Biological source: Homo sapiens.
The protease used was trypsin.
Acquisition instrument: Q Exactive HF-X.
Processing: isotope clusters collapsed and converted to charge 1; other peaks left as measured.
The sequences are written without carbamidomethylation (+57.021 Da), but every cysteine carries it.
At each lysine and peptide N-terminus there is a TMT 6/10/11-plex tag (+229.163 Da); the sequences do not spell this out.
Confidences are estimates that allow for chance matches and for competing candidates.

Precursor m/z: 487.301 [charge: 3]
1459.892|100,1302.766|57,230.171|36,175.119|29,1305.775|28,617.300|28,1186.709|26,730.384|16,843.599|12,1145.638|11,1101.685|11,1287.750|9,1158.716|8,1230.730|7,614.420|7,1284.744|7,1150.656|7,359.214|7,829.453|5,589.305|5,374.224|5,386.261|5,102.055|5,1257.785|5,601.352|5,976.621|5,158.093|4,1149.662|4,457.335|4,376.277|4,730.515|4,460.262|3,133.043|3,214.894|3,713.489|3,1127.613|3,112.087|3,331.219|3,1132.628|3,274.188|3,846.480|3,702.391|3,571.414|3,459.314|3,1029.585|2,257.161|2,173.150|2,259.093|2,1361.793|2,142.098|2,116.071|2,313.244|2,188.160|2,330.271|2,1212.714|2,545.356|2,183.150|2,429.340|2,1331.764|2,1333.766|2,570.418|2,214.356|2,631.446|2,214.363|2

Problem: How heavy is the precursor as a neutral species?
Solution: 1458.881 Da, which is the difference m/z − 1.00728 multiplied by 3.

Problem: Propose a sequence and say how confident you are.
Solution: EEELVKVR
Estimated confidence: 0.99

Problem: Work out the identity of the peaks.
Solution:
102.055: imm E
112.087: imm R-NH3
158.093: y1-NH3
175.119: y1
230.171: whole tag
257.161: y2-NH3
274.188: y2
331.219: a1
359.214: b1
460.262: a2
570.418: int(LVK)
589.305: a3
614.420: y3-NH3
617.300: b3
631.446: y3
702.391: a4
713.489: y4-NH3
730.384: b4
730.515: y4
829.453: b5
843.599: y5
1101.685: y7
1158.716: a6
1186.709: b6
1459.892: p

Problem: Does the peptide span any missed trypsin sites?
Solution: 1 found, after K6.

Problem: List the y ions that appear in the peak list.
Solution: y1, y2, y3, y4, y5 and y7.

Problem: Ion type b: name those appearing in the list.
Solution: b1, b3, b4, b5 and b6.

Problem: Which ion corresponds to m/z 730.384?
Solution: The peak at m/z 730.384 belongs to b4, i.e. the first 4 residues (EEEL), charge 1+.